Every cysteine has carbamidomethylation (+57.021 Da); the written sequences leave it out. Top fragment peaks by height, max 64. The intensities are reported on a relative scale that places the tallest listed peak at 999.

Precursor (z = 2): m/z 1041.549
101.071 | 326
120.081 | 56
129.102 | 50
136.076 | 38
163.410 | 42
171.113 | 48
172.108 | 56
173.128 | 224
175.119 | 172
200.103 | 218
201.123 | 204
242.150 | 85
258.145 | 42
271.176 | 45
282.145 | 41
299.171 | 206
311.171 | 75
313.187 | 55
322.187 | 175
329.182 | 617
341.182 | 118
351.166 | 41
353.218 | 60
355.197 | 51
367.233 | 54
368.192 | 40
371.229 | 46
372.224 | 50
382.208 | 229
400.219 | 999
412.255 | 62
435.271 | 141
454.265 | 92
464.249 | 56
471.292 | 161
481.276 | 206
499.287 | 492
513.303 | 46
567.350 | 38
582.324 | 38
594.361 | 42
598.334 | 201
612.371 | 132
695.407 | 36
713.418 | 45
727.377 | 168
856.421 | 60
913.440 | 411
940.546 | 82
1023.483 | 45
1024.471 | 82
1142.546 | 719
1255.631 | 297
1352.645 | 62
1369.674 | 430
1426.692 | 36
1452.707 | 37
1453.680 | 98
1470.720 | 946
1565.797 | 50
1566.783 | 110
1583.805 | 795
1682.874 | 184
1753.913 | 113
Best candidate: SLQAVITNLTQGEEYLFR
Assignment confidence: 0.99
Mods: none
Chemical formula: C93H148N24O30
Calculated mass: 2081.0793 Da
Share of listed intensity explained: 91%
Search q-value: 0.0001
Protein match: Titin (TTN, Q8WZ42)
Location: 24112-24129
Protein's organism: Homo sapiens
Observed mass: 2081.083 Da
Order taken from the database: S1-L2, T10-Q11
Fragment matches: 175.119 y1, 322.187 y2, 435.271 y3, 598.334 y4, 727.377 y5, 856.421 y6, 913.440 y7, 1142.546 y9, 1255.631 y10, 1369.674 y11, 1470.720 y12, 1583.805 y13, 1682.874 y14, 1753.913 y15, 201.123 b2, 329.182 b3, 400.219 b4, 499.287 b5, 612.371 b6, 713.418 b7, 940.546 b9, 1023.483 y8-H2O, 1024.471 y8-NH3, 1352.645 y11-NH3, 1452.707 y12-H2O, 1565.797 y13-H2O, 1566.783 y13-NH3, 311.171 b3-H2O, 382.208 b4-H2O, 481.276 b5-H2O, 594.361 b6-H2O, 695.407 b7-H2O, 173.128 a2, 372.224 a4, 471.292 a5, 171.113 internal-AV, 172.108 internal-QA-CO, 200.103 internal-QA, 242.150 internal-LQ, 299.171 internal-QAV, 313.187 internal-LQA, 412.255 internal-LQAV, 101.071 immonium Q, 120.081 immonium F, 136.076 immonium Y

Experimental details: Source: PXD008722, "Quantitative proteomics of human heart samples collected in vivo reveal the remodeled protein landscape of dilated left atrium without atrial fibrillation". Taxonomy: Homo sapiens. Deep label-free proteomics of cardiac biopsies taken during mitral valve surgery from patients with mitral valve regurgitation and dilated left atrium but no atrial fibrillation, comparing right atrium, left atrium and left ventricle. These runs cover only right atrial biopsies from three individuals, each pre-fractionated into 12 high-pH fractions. Recorded for this sample: material: right atrium biopsy; clinical group: mitral valve regurgitation; fraction: 5. The enzyme used for digestion was trypsin. Data were collected with HCD fragmentation on Q Exactive.